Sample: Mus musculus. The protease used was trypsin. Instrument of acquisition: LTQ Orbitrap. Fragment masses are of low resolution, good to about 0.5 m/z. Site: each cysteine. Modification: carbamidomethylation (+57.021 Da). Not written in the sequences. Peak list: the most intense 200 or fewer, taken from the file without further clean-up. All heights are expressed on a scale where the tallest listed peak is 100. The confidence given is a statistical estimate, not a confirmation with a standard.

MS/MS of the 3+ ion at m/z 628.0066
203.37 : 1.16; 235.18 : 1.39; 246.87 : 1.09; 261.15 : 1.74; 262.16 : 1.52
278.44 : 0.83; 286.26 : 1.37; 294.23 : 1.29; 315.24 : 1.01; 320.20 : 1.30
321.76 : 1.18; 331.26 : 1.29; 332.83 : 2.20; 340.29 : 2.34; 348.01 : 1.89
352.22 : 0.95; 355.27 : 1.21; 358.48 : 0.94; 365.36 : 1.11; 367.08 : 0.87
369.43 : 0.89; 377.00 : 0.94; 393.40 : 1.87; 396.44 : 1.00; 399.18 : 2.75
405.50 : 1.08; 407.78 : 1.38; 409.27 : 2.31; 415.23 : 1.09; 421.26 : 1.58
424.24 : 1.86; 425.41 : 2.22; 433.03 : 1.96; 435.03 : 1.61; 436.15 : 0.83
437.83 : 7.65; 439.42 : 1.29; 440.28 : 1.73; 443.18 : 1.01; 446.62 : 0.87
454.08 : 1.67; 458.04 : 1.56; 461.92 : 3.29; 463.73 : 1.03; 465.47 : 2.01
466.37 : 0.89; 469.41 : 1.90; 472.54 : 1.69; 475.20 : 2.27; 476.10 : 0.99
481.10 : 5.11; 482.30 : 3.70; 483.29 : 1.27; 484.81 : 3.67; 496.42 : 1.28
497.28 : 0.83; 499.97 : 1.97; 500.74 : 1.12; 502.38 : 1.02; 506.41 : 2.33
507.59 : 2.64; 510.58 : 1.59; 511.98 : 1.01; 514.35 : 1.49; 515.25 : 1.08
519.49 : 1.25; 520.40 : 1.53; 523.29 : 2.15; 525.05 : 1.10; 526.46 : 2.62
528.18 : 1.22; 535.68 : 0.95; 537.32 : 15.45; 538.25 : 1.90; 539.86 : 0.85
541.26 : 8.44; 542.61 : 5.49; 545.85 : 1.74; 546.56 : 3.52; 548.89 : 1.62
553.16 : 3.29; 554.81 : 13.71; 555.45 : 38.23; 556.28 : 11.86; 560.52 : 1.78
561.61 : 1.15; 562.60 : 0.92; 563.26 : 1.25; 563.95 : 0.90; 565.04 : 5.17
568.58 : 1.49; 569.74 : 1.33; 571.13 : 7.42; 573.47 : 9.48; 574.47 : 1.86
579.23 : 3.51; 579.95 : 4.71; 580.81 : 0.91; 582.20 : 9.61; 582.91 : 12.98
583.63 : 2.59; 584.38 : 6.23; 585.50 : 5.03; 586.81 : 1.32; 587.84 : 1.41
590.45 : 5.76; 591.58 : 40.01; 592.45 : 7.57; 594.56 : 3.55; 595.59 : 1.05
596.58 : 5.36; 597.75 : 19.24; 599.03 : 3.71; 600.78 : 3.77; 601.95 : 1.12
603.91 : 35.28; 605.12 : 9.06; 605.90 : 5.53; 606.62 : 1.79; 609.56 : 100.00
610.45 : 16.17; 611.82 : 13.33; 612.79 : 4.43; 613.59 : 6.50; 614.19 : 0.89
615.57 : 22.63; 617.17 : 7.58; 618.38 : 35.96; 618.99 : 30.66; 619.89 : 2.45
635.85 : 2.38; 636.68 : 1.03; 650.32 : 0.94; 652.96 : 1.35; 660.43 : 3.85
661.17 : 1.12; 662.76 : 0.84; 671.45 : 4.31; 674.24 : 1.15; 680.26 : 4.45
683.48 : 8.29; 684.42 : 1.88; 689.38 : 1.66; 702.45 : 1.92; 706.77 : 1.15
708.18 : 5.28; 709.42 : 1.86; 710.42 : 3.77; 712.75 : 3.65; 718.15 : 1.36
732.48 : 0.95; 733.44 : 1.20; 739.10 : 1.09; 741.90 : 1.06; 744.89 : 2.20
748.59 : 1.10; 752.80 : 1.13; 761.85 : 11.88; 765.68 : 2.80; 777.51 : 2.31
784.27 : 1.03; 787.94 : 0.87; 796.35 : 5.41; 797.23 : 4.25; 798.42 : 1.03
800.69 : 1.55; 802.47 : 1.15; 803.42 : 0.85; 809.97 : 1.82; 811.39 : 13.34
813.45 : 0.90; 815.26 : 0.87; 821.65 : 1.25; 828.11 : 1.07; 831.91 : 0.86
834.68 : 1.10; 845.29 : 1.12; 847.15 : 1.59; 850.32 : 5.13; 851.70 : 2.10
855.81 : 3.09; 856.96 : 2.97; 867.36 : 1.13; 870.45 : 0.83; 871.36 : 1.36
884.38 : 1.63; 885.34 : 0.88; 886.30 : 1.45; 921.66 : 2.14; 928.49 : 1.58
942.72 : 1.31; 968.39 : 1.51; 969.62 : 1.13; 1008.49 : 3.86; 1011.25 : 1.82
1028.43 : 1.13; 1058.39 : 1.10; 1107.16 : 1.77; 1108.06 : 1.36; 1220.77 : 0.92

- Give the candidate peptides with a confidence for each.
  LFVYHPNHPPASEVLR(+6) (prob. 99%)

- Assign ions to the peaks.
  y5 609.56
y5 isotope 610.45
y14^2 811.39
y11^2 611.82
y13^2 761.85
y14^3 541.26
y8^2 437.83
b8 1008.49
b5 660.43
y7 777.51
b4 523.29

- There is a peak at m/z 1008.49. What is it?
  Ion: b8. m/z: 1008.49. Corresponds to the first 8 residues (LFVYHPNH), charge 1+.